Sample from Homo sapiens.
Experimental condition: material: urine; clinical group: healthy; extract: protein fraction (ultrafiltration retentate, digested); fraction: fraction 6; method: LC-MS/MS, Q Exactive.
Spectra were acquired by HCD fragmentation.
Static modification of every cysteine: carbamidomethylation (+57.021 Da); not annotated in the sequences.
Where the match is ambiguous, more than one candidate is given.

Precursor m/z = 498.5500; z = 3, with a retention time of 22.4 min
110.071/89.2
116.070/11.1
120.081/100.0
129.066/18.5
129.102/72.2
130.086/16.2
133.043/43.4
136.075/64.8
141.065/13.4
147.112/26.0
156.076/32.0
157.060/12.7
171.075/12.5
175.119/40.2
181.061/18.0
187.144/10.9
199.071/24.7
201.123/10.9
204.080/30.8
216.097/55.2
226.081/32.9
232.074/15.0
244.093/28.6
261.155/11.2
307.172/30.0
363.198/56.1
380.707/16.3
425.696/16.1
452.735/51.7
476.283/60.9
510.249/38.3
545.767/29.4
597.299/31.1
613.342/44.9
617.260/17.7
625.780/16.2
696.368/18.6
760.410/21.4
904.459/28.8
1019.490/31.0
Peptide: NECADGSFHLSTR (strong, 90%)
Chemical formula: C60H92N20O23S
Calculated monoisotopic mass: 1492.6365 Da
Precursor mass error: -5.6 ppm
Intensity explained: 67%
Cleavages seen: 9 of 12
Taxon: Homo sapiens
Observed mass: 1492.628 Da
What each peak is:
110.071  immonium H
120.081  immonium F
133.043  immonium C(cam)
175.119  y1+
201.123  internal LS
204.080  internal CA-CO
216.097  a2+
226.081  b2-H2O+
232.074  internal CA
244.093  b2+
307.172  y5++
363.198  y3+
380.707  y6++
452.735  y8++
476.283  y4+
510.249  y9++
545.767  y10++
613.342  y5+
625.780  y11++
760.410  y6+
904.459  y8+
1019.490  y9+